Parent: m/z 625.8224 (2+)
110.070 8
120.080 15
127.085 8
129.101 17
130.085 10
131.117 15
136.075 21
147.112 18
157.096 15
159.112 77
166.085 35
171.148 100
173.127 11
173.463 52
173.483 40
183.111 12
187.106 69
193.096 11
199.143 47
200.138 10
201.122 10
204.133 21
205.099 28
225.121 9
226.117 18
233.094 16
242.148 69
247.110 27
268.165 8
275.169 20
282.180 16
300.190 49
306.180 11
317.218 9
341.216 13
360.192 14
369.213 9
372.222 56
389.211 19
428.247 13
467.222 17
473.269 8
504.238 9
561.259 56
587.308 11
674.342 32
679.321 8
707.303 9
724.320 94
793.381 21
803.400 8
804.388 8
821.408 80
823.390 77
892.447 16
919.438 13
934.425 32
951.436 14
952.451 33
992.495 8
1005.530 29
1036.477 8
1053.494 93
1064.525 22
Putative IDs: none found
Measured neutral mass: 1249.630 Da

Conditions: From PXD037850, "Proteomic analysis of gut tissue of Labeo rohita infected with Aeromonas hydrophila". organism=Labeo rohita. The sample: material: intestine tissue; treatment: vehicle (PBS injection); time: 48 hours post infection. Proteolysis: trypsin. Acquired on Orbitrap Fusion with HCD.